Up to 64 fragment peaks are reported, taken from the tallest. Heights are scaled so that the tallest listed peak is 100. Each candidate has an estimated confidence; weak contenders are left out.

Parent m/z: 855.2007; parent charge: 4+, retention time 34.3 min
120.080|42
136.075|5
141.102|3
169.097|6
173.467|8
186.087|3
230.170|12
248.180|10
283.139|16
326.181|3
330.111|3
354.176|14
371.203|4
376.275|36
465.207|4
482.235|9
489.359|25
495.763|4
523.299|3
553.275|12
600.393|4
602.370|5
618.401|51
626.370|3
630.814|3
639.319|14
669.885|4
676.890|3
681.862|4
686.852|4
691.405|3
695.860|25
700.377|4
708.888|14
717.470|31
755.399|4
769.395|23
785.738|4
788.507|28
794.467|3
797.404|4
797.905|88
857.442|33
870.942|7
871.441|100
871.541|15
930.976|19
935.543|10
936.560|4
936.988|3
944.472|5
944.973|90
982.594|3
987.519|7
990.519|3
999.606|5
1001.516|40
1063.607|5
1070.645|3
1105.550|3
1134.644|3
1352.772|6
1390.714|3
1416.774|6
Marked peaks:
376.275,y1
489.359,y2
618.401,y3
717.470,y4
788.507,y5
935.543,y6
1063.607,y7
1134.644,y8
1416.774,y11
708.888,y11++
691.405,b4
990.519,b7
495.763,b7++
1105.550,b8
553.275,b8++
639.319,b10++
1390.714,b11
695.860,b11++
769.395,b12++
797.905,b13++
871.441,b14++
944.973,b15++
1001.516,b16++
600.393,y3-H2O
871.541,y6-CH4SO
999.606,y7-CH4SO
523.299,y7-H2O++
1070.645,y8-CH4SO
1352.772,y11-CH4SO
676.890,y11-CH4SO++
700.377,y11-NH3++
686.852,b11-H2O++
141.102,int. PA-CO
169.097,int. PA
186.087,int. AN
283.139,int. PAN
354.176,int. PANA
482.235,int. PANAQ
120.080,Imm-F
230.170,whole tag
Call: (+229.16)-SAFRPSDDATIFGFFIPANAQM(+15.99)AVELK(+229.16) [99%]
Formula: C151[13C]8H243N35[15N]2O44S
Precursor mass error: -3.1 ppm
Share of listed intensity explained: 84%
Backbone bonds with an ion: 18 of 26
Source protein: DUF1237 domain-containing protein (CTHT_0034030, G0S635)
Species: Chaetomium thermophilum
Residues whose order the peaks leave open: S1-R4, P5-D7, A9-T10, P17-N19

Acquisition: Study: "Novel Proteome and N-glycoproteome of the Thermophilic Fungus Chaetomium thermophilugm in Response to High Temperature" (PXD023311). The sample was obtained from Thermochaetoides thermophila. The sample: strain: CGMCC 3.17990; material: mycelium; medium: CCM medium; time: 3 days growth; temperature: 30, 50 and 55 °C mixed in one TMT set; fraction: 17. The peptides result from digestion with trypsin. Run on Q Exactive Plus, fragmented with HCD.